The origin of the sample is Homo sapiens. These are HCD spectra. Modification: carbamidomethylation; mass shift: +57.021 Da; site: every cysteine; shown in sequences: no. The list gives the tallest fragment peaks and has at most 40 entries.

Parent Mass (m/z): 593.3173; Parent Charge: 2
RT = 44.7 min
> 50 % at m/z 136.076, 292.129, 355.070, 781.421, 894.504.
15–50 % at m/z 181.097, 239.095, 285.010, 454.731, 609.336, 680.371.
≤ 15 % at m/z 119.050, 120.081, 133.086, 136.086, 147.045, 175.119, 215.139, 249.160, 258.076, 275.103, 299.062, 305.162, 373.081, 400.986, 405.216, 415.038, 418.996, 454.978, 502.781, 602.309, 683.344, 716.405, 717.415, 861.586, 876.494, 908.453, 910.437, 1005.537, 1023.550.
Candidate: YQITASSIFR
Posterior probability: 99%
Modified residues: none; Mass error: +0.9 ppm; Intensity explained: 62%; Backbone bonds with an ion: 5 of 9; Precursor neutral mass: 1184.620 Da; Order taken from the database: Y1-Q2, S6-F9
Peak annotations: 175.119 is y1; 609.336 is y5; 680.371 is y6; 781.421 is y7; 894.504 is y8; 292.129 is b2; 405.216 is b3; 305.162 is y2-NH3; 876.494 is y8-H2O; 1005.537 is y9-NH3; 502.781 is y9-H2O^2; 275.103 is b2-NH3; 215.139 is internal IT; 120.081 is immonium F; 136.076 is immonium Y